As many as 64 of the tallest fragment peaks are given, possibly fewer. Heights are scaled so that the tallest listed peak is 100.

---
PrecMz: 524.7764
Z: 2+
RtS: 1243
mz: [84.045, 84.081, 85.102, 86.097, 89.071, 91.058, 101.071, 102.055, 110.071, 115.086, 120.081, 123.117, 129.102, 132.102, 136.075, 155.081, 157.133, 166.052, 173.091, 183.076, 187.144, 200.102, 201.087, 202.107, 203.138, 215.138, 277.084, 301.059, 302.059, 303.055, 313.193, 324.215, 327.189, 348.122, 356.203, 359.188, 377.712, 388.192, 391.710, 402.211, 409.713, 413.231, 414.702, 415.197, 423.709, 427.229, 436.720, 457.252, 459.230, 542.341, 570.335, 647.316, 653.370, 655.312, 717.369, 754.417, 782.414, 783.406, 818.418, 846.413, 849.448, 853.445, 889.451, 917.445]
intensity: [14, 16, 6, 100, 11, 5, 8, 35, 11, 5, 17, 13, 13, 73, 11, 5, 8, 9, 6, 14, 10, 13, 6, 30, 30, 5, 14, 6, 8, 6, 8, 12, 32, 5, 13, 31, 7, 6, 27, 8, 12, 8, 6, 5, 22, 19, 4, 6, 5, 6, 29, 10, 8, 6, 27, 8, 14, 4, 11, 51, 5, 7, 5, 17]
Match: AQRTLM[+15.9949]EAL
ID confidence: 0.99
Mods: oxidation on M6 | Elemental formula: C43H77N13O15S | Precursor mass error: -0.0 ppm | Explained intensity: 64% | Bond coverage: 7 of 8 | Measured neutral mass: 1047.538 Da | Order not shown by the fragments: A1-Q2
Peak labels:
y1 132.102
y2 203.138
y7 849.448
b2 200.102
b3 356.203
b4 457.252
b5 570.335
b6 717.369
b6^2+ 359.188
b7 846.413
b7^2+ 423.709
b8 917.445
b8^2+ 459.230
b2-17 183.076
b6-64 653.370
b7-64 782.414
b7-18^2+ 414.702
b7-17^2+ 415.197
b8-64 853.445
a5 542.341
a7 818.418
a8 889.451
internal EA-28 173.091
internal TL-28 187.144
internal EA 201.087
internal TL 215.138
internal M[+15.9949]E 277.084
internal M[+15.9949]EA 348.122
Imm-E-18 84.045
Imm-L/I 86.097
Imm-Q 101.071
Imm-E 102.055
b7-64 iso1 783.406

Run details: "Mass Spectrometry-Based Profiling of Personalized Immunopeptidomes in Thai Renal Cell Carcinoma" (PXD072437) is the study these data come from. Taxon: Homo sapiens. Tissue pulverised and lysed; HLA class I complexes immunopurified with W6/32 antibody on Protein G; peptides eluted in 10% acetic acid; offline RP-HPLC into 11 pooled fractions; nano LC-MS/MS on Q Exactive, label-free. Sample details: material: kidney tumour tissue; clinical group: renal cell carcinoma; extract: HLA class I immunopeptides (W6/32 immunoprecipitation); fraction: 4. Digestion: none; peptides measured without protease treatment. Instrument used: Q Exactive HF.